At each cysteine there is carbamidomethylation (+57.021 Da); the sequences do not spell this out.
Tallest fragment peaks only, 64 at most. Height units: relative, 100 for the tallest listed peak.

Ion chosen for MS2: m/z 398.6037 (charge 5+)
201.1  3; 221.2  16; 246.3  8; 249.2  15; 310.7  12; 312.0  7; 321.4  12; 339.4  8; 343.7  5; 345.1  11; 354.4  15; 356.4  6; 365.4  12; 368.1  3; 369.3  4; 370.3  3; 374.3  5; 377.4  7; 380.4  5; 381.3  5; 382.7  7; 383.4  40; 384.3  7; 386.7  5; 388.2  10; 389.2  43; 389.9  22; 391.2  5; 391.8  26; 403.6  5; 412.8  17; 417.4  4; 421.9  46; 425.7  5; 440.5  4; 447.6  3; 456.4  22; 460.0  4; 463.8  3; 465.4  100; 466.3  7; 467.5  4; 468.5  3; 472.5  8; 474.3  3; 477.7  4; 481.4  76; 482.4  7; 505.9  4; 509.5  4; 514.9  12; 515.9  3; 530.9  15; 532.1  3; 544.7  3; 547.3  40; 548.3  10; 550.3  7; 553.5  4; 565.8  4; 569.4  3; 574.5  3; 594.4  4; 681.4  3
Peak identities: {"365.4": "y6^2", "421.9": "y7^2", "465.4": "y8^2", "310.7": "y8^3", "514.9": "y9^2", "345.1": "b3", "481.4": "b8^2", "530.9": "b9^2", "456.4": "y8-H2O^2"}
Top hit: TDKPDLYQVSISDDHKK (confidence 0.99)
Mods: none
Elemental formula: C86H137N23O31
Cleavages seen: 5 of 16
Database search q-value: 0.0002

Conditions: Origin (species): Magallana gigas. Recorded for this sample: material: gill mitochondria; extract: phosphoprotein-enriched mitochondrial proteins. Peptides were generated by digestion with trypsin. Fragments were measured at unit resolution, so match them within 0.5 m/z.